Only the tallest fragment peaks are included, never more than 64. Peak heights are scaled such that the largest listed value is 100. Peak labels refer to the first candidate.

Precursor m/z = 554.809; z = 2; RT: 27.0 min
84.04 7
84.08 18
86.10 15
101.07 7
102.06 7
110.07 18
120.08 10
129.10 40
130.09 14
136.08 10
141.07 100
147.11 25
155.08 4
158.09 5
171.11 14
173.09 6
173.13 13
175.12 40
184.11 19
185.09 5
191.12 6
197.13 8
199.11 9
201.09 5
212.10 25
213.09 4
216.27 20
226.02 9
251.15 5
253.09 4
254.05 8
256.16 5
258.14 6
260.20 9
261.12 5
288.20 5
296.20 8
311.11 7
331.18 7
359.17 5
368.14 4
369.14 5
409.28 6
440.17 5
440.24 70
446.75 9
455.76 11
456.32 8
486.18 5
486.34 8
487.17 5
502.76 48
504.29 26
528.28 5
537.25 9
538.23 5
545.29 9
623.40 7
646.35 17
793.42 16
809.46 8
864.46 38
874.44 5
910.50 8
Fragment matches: 175.12 y1, 288.20 y2, 486.34 y4, 623.40 y5, 809.46 y7, 910.50 y8, 455.76 y8(2+), 504.29 y9(2+), 199.11 b2, 158.09 y1-17, 446.75 y8-18(2+), 171.11 a2, 84.04 imm(E-18), 86.10 imm(L/I), 102.06 imm(E), 110.07 imm(H)
Sequence: TPTGEHVVLR 99%
Matched intensity: 22%; Cleavages seen: 7 of 9; From protein: FAD-dependent oxidoreductase domain-containing protein 1 (Foxred1, Q3TQB2); Protein's organism: Mus musculus; Neutral mass: 1107.603 Da; Order taken from the database: G4-E5

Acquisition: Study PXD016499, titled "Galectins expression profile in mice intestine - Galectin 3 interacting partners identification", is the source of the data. The sample analysed here came from Mus musculus. The sample: strain: C57BL/6; material: jejunum enterocytes. Proteins were digested with trypsin. Tandem mass spectra were obtained by HCD.